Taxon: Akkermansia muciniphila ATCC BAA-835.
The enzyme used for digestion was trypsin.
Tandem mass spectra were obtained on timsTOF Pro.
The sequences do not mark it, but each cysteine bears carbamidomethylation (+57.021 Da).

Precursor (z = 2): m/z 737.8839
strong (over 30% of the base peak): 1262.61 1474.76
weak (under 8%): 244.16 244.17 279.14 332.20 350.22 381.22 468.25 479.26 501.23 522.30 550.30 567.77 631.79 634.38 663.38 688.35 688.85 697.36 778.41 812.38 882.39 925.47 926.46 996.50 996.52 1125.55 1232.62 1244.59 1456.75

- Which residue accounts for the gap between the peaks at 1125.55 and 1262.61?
  Difference 137.06, in line with histidine (H) (residue mass 137.06).

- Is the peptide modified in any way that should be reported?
  No, none.

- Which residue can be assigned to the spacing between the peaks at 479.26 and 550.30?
  The gap equals 71.04 and corresponds to alanine (A), which has a residue mass of 71.04.

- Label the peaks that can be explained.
  244.16 -> y2 +PK, 381.22 -> y3 +H, 468.25 -> y4 +S, 697.36 -> y7 +SAA, 812.38 -> y8 +D, 925.47 -> y9 +L, 996.52 -> y10 +A, 1125.55 -> y11 +E, 1262.61 -> y12 +H, 688.35 -> y13++ +L, 350.22 -> b3 +VLH, 479.26 -> b4 +E, 550.30 -> b5 +A, 663.38 -> b6 +L, 778.41 -> b7 +D, 1244.59 -> y12-H2O, 332.20 -> b3-H2O, 522.30 -> a5, 1474.76 -> parent, 688.85 -> y13++ isotope

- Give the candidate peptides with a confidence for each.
  1) VLHEALDSAASHPK (secure)